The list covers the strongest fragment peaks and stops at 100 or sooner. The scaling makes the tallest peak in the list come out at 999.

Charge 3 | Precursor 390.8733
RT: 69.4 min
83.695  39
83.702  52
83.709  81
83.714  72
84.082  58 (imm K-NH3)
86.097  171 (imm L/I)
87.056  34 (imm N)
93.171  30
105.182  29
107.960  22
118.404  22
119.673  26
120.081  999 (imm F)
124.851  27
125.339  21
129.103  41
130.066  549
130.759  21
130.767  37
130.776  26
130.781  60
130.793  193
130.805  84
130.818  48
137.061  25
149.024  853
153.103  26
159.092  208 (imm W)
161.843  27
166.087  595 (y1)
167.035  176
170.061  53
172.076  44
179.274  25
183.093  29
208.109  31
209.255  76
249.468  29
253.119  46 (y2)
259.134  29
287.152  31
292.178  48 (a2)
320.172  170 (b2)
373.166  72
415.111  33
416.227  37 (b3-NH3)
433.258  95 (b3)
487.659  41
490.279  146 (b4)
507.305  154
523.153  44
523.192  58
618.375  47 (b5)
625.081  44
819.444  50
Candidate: RYLGKNWSF [0.99]
Molecular formula: C56H79N15O13; Calculated mass: 1169.5982 Da; From protein: Protein spinster homolog 3 (SPNS3, Q6ZMD2); Residues: 252-260; Species: Homo sapiens; Precursor neutral mass: 1169.598 Da

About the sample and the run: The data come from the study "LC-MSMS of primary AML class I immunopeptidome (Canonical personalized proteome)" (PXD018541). Origin (species): Homo sapiens. Sample details: material: leukemic blasts; clinical group: acute myeloid leukemia; extract: MHC class I peptides. Which protease was used? None; the peptides were measured undigested. Data were collected on Q Exactive HF.